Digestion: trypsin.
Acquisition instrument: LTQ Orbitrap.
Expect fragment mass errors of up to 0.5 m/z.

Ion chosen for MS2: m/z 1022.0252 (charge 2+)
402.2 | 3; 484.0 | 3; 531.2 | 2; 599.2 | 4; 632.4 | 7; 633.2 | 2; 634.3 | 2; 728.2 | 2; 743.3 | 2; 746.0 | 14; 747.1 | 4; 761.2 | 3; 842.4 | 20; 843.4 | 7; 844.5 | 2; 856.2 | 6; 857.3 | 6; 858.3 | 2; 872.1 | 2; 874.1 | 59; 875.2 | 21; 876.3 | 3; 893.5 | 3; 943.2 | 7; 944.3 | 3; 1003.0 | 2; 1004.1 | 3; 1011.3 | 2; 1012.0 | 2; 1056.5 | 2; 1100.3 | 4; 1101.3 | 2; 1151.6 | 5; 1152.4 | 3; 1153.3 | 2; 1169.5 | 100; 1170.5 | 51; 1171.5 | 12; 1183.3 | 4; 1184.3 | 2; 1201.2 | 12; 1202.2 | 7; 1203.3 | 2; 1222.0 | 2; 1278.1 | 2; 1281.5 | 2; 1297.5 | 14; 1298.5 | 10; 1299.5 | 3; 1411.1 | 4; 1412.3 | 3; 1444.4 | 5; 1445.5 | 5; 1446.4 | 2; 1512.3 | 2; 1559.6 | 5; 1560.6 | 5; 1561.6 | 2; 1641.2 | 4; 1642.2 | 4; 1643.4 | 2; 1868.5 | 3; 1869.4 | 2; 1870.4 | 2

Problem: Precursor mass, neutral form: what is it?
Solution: 2042.036 Da; that is (m/z − 1.00728) times 2.

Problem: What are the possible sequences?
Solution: AADLLDFQPETPITEGGLR
Match probability: 99%
Alternative assignments: none close

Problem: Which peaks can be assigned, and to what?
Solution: {"y4": 402.2, "b5": 484.0, "y5": 531.2, "b6": 599.2, "y6": 632.4, "y6 M+1": 633.2, "b7": 746.0, "b7 M+1": 747.1, "y8": 842.4, "y8 M+1": 843.4, "b8-H2O": 856.2, "b8": 874.1, "b8 M+1": 875.2, "y16^2+": 893.5, "b10": 1100.3, "b10 M+1": 1101.3, "y11": 1169.5, "y11 M+1": 1170.5, "b11-H2O": 1183.3, "b11": 1201.2, "b11 M+1": 1202.2, "b12-NH3": 1281.5, "y12": 1297.5, "y13": 1444.4, "y13 M+1": 1445.5, "y14": 1559.6, "y14 M+1": 1560.6, "b18": 1868.5, "b18 M+1": 1869.4}